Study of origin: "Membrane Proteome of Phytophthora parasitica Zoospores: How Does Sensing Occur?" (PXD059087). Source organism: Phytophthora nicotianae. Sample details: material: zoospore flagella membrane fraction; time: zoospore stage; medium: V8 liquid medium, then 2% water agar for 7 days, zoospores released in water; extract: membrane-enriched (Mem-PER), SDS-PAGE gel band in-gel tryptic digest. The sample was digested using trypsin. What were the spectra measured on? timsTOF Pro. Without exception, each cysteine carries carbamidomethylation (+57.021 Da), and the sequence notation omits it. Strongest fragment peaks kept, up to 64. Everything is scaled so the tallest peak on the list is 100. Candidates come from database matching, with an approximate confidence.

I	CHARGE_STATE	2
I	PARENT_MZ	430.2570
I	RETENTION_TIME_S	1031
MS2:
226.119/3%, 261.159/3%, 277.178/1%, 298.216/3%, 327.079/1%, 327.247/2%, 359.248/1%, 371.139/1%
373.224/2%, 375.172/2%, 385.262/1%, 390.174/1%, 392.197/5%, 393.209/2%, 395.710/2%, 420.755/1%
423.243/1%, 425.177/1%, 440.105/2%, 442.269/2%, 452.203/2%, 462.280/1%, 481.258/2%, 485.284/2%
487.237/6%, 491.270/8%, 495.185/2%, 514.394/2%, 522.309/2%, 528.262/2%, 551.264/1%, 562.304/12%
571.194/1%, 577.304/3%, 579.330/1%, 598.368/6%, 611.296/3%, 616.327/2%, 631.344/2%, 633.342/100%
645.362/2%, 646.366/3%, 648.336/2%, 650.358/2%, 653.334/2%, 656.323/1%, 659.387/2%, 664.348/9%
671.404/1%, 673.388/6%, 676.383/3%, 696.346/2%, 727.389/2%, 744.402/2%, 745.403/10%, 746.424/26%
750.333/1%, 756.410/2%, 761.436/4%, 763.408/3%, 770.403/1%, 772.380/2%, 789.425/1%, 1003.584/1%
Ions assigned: y2 +NK 261.16, y3 +M 392.20, y4 +V 491.27, y5 +A 562.30, y6 +A 633.34, y7 +L 746.42, b3 +LLA 298.22, y3-NH3 375.17
Leading candidate: LLAAVMNK
Match probability: 99%
Mods: none; Calculated mass: 858.4997 Da; Share of listed intensity explained: 56%; Bonds covered: 6 of 7; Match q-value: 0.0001; Observed mass: 858.499 Da; Residues the ladder does not order: N7-K8